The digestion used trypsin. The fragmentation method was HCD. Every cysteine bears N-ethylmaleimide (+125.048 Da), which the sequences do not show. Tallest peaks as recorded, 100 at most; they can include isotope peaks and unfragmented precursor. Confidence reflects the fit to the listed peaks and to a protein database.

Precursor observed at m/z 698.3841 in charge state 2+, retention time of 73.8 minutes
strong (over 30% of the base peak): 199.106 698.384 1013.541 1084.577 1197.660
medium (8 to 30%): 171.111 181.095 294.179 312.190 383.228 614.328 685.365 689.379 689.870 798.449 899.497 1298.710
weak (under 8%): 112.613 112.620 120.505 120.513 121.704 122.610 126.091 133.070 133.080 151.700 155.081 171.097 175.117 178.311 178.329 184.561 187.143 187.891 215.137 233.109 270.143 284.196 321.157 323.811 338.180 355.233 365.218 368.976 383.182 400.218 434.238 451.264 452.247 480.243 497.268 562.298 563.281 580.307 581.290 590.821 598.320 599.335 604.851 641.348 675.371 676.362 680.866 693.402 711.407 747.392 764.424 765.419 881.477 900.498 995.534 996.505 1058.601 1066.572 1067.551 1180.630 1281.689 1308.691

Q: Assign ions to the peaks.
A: a2 (171.111), y1 (175.117), b2-H2O (181.095), int(TI-CO) (187.143), b2 (199.106), int(TI) (215.137), a3 (284.196), b3-H2O (294.179), b3 (312.190), y2-NH3 (321.157), y2 (338.180), a4 (355.233), b4-H2O (365.218), b4 (383.228), int(TIAN) (400.218), y3-NH3 (434.238), y3 (451.264), b5-NH3 (480.243), b5 (497.268), b6-H2O (580.307), b6-NH3 (581.290), y10-NH3²⁺ (590.821), b6 (598.320), y10²⁺ (599.335), y4 (614.328), y11-NH3²⁺ (641.348), y5 (685.365), parent-H2O²⁺ (689.379), parent-NH3²⁺ (689.870), b7-H2O (693.402), parent²⁺ (698.384), b7 (711.407), b8-H2O (764.424), b8-NH3 (765.419), y6 (798.449), y7-H2O (881.477), y7 (899.497), y7 M+1 (900.498), y8-H2O (995.534), y8-NH3 (996.505), y8 (1013.541), b10 (1058.601), y9-H2O (1066.572), y9-NH3 (1067.551), y9 (1084.577), y10-NH3 (1180.630), y10 (1197.660), y11-NH3 (1281.689), y11 (1298.710)

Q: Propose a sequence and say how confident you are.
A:
#1 PTIANTLAYIYR: very strong

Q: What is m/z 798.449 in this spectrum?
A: Assignment for m/z 798.449: y6, i.e. the last 6 residues (LAYIYR), charge 1+.

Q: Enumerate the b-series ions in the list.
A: b2, b3, b4, b5, b6, b7 and b10.

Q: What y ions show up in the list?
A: y1, y2, y3, y4, y5, y6, y7, y8, y9, y10 and y11.

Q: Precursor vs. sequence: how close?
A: The calculated value is m/z 698.3852, and the resulting error is -1.5 ppm.